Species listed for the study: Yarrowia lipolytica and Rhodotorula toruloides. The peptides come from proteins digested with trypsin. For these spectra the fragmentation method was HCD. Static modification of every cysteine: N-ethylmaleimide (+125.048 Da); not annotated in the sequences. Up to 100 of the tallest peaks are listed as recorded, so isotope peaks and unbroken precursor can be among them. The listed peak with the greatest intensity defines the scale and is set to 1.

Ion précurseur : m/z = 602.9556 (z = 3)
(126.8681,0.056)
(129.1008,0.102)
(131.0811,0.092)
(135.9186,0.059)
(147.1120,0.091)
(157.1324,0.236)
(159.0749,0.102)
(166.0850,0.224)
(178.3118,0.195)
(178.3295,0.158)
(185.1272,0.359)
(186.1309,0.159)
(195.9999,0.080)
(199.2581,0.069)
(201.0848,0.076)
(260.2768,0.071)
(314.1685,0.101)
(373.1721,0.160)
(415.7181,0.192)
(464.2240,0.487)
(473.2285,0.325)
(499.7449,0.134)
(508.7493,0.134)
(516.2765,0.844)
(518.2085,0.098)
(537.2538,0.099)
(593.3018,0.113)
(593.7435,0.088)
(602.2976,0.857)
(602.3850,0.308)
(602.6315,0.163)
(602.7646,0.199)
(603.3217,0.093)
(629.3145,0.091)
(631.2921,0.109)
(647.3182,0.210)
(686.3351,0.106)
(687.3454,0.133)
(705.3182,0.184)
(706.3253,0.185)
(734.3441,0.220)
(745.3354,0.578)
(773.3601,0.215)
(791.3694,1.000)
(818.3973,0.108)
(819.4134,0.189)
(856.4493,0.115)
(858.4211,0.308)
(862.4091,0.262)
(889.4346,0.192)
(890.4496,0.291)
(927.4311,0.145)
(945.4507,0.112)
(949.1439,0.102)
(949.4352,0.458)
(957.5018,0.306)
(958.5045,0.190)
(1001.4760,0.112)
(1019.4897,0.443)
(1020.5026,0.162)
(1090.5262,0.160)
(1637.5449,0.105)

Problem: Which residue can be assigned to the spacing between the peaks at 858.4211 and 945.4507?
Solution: Gap 87.0296: serine (S), residue mass 87.0320.

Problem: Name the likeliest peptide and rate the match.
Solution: GHHADIGGISAGSMPANSK
Probability correct: 0.99

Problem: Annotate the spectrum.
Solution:
ion	m/z
y1-H2O	129.1008
internal SA-CO	131.0811
y1	147.1120
internal SA	159.0749
y3-NH3++	166.0850
b8++	373.1721
b10-H2O++	464.2240
b10++	473.2285
b11-H2O++	499.7449
b11++	508.7493
y5	516.2765
b5	518.2085
b12++	537.2538
y6-H2O	629.3145
b6	631.2921
y6	647.3182
y7	734.3441
b8	745.3354
y8-H2O	773.3601
y8	791.3694
b9	858.4211
y9	862.4091
b10-H2O	927.4311
b10	945.4507
y10	949.4352

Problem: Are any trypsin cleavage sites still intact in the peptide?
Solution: There are none.